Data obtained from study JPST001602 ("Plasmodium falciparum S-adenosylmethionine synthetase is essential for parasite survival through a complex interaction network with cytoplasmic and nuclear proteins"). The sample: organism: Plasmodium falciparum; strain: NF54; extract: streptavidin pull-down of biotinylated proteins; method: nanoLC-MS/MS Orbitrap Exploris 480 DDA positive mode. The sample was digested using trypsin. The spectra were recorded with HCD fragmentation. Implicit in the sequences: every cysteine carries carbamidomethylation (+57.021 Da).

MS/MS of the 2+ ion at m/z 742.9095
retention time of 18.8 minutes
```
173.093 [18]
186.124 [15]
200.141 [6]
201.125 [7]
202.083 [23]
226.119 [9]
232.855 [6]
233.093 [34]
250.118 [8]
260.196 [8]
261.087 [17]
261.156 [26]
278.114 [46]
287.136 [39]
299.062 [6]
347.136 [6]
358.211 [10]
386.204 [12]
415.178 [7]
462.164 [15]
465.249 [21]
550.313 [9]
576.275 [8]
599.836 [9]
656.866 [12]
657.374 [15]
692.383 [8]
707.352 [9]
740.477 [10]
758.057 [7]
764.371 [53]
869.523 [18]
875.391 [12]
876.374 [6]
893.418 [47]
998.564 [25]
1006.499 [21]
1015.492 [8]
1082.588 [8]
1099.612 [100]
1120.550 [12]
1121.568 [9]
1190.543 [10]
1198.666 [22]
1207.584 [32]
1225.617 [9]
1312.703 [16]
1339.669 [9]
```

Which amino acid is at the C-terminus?
Lysine [K].

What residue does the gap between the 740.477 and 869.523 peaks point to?
Observed 129.046, residue mass 129.043, matched to glutamate (E).

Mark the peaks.
260.196 y2, 740.477 y6, 869.523 y7, 998.564 y8, 1099.612 y9, 550.313 y9 2+, 1198.666 y10, 599.836 y10 2+, 1312.703 y11, 656.866 y11 2+, 692.383 y12 2+, 173.093 b2, 287.136 b3, 386.204 b4, 1015.492 b9, 1225.617 b11, 1082.588 y9-NH3, 358.211 a4, 201.125 internal-VT, 657.374 y11 2+ isotope

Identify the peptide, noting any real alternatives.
{"TANVTEENRPIIK": 0.99}

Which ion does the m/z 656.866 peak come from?
The identity of the m/z 656.866 peak is y11 2+: the last 11 residues (NVTEENRPIIK), charge 2+.

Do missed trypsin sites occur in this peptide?
Zero missed sites.

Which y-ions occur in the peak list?
y2, y6, y7, y8, y9, y10, y11 and y12.

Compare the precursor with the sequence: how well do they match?
Error in ppm: +3.4 (calculated m/z 742.9070).